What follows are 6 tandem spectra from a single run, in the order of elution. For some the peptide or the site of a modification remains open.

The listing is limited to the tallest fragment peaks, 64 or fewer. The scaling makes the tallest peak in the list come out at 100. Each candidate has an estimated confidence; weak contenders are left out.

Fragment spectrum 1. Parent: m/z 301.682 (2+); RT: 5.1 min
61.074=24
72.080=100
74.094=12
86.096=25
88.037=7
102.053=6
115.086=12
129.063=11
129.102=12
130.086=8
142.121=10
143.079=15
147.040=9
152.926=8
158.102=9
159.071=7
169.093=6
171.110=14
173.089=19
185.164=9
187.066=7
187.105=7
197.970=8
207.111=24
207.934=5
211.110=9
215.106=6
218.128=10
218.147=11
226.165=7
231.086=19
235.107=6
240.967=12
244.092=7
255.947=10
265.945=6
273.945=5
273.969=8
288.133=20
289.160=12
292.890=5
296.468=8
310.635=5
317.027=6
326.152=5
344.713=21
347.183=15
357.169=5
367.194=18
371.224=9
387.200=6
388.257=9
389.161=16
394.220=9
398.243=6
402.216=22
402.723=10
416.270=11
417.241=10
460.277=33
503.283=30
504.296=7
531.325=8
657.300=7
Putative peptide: unidentified
Measured neutral mass: 601.349 Da

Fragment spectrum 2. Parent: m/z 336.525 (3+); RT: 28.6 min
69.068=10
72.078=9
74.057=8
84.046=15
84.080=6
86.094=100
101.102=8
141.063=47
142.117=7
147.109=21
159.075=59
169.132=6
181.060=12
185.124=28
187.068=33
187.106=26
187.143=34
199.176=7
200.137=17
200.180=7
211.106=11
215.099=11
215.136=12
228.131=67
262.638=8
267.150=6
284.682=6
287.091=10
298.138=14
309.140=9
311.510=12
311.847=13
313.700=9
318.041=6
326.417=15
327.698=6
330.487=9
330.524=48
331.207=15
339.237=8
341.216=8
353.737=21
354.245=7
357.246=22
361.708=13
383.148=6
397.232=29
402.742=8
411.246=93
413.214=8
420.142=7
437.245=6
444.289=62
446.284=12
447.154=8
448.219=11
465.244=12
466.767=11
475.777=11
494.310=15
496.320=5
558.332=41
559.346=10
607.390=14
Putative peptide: GEDVIHPLK
Chance of being right: 0.65
Measured neutral mass: 1006.553 Da
Fragment annotation:
69.068=10 "unknown"
72.078=9 "imm(V)"
74.057=8 "unknown"
84.046=15 "unknown"
84.080=6 "imm(K-17)"
86.094=100 "imm(L/I)"
101.102=8 "unknown"
141.063=47 "unknown"
142.117=7 "unknown"
147.109=21 "unknown"
159.075=59 "a2"
169.132=6 "unknown"
181.060=12 "unknown"
185.124=28 "unknown"
187.068=33 "b2"
187.106=26 "unknown"
187.143=34 "unknown"
199.176=7 "unknown"
200.137=17 "unknown"
200.180=7 "unknown"
211.106=11 "unknown"
215.099=11 "unknown"
215.136=12 "unknown"
228.131=67 "unknown"
262.638=8 "unknown"
267.150=6 "unknown"
284.682=6 "unknown"
287.091=10 "unknown"
298.138=14 "unknown"
309.140=9 "unknown"
311.510=12 "unknown"
311.847=13 "unknown"
313.700=9 "unknown"
318.041=6 "unknown"
326.417=15 "unknown"
327.698=6 "unknown"
330.487=9 "unknown"
330.524=48 "precursor-18^3"
331.207=15 "unknown"
339.237=8 "y3-18"
341.216=8 "unknown"
353.737=21 "y6^2"
354.245=7 "unknown"
357.246=22 "y3"
361.708=13 "unknown"
383.148=6 "b4-18"
397.232=29 "unknown"
402.742=8 "y7-17^2"
411.246=93 "y7^2"
413.214=8 "unknown"
420.142=7 "unknown"
437.245=6 "unknown"
444.289=62 "unknown"
446.284=12 "unknown"
447.154=8 "unknown"
448.219=11 "unknown"
465.244=12 "int DVIH"
466.767=11 "y8-18^2"
475.777=11 "y8^2"
494.310=15 "y4"
496.320=5 "unknown"
558.332=41 "unknown"
559.346=10 "unknown"
607.390=14 "y5"

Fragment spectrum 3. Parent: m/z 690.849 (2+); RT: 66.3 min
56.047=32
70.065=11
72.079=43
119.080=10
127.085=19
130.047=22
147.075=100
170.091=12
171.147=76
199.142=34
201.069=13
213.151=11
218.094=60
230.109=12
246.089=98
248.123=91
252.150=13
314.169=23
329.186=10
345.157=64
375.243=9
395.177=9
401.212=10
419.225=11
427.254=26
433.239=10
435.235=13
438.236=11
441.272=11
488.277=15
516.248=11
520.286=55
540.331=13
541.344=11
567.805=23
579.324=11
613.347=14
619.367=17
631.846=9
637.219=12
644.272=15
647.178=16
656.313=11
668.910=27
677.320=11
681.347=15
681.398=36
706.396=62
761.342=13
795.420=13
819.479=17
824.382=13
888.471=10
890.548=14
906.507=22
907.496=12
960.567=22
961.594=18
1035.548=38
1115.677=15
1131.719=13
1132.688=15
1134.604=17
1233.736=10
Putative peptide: no reliable match
Measured neutral mass: 1379.683 Da

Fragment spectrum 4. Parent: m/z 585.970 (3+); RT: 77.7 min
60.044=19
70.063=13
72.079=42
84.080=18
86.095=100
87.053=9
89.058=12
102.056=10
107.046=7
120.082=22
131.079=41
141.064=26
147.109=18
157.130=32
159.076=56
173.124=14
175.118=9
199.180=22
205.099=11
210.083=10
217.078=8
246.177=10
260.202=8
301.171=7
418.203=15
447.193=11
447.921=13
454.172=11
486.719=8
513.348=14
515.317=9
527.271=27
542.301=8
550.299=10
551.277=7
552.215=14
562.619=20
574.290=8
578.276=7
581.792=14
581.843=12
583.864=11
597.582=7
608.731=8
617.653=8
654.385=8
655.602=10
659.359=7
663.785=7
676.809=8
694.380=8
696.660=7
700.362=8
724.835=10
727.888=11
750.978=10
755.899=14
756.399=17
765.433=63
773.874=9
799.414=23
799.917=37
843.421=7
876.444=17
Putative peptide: none found
Measured neutral mass: 1754.888 Da

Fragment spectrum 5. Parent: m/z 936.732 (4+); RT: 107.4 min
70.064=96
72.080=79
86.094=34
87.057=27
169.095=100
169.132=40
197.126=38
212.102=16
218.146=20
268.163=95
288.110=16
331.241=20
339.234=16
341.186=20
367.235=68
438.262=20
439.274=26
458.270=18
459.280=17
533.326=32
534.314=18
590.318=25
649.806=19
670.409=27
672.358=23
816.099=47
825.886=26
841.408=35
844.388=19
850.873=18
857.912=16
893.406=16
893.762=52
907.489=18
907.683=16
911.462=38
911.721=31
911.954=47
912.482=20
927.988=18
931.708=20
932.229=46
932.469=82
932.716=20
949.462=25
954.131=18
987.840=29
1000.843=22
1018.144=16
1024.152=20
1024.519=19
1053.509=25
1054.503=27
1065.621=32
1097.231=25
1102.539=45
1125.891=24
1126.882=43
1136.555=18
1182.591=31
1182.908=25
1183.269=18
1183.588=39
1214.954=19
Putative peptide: no reliable match
Measured neutral mass: 3742.899 Da

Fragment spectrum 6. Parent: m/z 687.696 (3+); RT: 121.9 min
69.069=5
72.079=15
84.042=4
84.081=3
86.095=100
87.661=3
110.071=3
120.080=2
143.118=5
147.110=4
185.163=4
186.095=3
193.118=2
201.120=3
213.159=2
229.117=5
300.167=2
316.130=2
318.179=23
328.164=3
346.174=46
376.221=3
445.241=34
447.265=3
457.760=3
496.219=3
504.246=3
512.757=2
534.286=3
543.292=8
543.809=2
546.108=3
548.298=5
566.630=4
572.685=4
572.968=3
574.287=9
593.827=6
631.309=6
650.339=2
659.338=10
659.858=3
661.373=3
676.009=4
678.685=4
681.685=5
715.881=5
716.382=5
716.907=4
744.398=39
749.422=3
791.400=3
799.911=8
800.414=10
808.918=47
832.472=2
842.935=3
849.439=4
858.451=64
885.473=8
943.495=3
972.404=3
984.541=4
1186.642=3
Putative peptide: no peptide assigned
Measured neutral mass: 2060.066 Da

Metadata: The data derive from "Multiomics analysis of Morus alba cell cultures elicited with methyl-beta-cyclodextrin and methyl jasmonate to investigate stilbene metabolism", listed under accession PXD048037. The origin of the sample is Morus alba. Digest: trypsin. Peptides were fragmented with CID and the spectra were recorded on 6550 iFunnel Q-TOF LC/MS.